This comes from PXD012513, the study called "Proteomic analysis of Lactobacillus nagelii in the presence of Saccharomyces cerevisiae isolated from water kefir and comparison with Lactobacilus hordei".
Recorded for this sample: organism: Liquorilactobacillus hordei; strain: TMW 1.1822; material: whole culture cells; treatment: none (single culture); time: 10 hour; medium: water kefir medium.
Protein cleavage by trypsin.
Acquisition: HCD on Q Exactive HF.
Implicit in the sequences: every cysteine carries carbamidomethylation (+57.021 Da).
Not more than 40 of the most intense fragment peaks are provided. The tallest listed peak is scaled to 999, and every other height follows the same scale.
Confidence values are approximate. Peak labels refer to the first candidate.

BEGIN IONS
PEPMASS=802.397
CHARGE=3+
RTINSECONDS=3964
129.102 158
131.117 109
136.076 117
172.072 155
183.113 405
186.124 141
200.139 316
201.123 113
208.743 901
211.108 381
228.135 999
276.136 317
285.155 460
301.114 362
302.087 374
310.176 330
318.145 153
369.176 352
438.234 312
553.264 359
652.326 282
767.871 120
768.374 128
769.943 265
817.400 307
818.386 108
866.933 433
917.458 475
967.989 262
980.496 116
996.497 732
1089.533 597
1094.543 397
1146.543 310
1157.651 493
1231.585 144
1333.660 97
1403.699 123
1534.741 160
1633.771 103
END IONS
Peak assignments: 228.135 -> b2, 996.497 -> y18(2+), 1089.533 -> y20(2+), 917.458 -> y16(2+), 285.155 -> b3, 866.933 -> y15(2+), 183.113 -> internal-TV-H2O, 1094.543 -> y9, 211.108 -> b2-NH3, 301.114 -> internal-NGE, 553.264 -> y4, 310.176 -> y2, 200.139 -> a2, 438.234 -> y3, 1146.543 -> y21(2+), 817.400 -> y14(2+), 652.326 -> y5, 967.989 -> y17(2+), 1534.741 -> y13, 129.102 -> y1-H2O, 172.072 -> internal-NG, 1231.585 -> y10, 768.374 -> y13(2+) M+1, 1403.699 -> y12, 767.871 -> y13(2+), 136.076 -> imm. Y, 980.496 -> y8, 201.123 -> internal-TV, 1633.771 -> y14
Call: INGEGTTVVMATHNSQIVDQYK
Match confidence: 0.99
Mods: none
Elemental formula: C102H165N29O36S
Theoretical neutral mass: 2404.1693 Da
Explained intensity: 73%
Bond coverage: 17 of 21
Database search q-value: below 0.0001
Protein match: Cell division ATP-binding protein FtsE (ftsE, A0A3S6QMU9)
Organism: Liquorilactobacillus hordei
Order not shown by the fragments: A11-T12, S15-I17, Y21-K22